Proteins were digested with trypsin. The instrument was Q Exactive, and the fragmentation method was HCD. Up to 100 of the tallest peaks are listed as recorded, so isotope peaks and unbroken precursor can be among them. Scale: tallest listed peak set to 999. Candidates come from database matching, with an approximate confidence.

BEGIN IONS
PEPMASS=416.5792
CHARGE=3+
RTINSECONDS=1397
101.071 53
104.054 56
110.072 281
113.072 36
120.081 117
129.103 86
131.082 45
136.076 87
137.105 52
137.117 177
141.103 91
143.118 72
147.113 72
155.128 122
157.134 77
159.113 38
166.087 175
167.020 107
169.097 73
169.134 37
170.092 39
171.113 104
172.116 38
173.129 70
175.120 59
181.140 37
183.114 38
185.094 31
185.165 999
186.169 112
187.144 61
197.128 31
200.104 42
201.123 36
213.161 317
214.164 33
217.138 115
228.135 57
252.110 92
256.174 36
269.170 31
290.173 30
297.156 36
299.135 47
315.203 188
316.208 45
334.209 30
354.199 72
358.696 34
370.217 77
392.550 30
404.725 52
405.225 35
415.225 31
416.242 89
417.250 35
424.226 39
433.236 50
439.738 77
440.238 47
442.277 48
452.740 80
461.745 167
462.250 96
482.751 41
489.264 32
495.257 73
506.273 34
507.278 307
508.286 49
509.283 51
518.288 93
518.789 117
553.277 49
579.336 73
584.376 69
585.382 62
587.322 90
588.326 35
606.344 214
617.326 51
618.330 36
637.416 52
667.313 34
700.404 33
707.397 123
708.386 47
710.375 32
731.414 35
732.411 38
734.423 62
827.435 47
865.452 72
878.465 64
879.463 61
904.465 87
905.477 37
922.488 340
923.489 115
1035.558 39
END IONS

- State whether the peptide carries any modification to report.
  Yes. Modification(s): a heavy SILAC label on K12.

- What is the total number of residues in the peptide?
  It contains 12 residues.

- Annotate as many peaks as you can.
  - Imm-H, 110.072
- y1-H2O+, 137.117
- internal-LG-CO, 143.118
- y1+, 155.128
- internal-LG, 171.113
- internal-TV-CO, 173.129
- internal-TV-H2O, 183.114
- a2+, 185.165
- a2+ isotope, 186.169
- internal-TV, 201.123
- b2+, 213.161
- b2+ isotope, 214.164
- internal-LGG, 228.135
- internal-HN, 252.110
- y2+, 256.174
- y6++, 354.199
- y3+, 370.217
- y7++, 404.725
- y7++ isotope, 405.225
- y8-H2O++, 424.226
- y8++, 433.236
- y9-H2O++, 452.740
- y9++, 461.745
- y9++ isotope, 462.250
- y4-H2O+, 489.264
- y4+, 507.278
- y4+ isotope, 508.286
- y10-H2O++, 509.283
- y10++, 518.288
- y10++ isotope, 518.789
- y5+, 606.344
- y6+, 707.397
- y8+, 865.452
- y9-H2O+, 904.465
- y9-H2O+ isotope, 905.477
- y9+, 922.488
- y9+ isotope, 923.489
- y10+, 1035.558

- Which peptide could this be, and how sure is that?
  IVLGGTTVHNTK[Label:13C(6)15N(2)]
How sure: almost certain
Next best: nothing close

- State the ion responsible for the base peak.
  Ion: a2+. m/z: 185.165. Corresponds to the first 2 residues (IV), charge 1+, minus CO.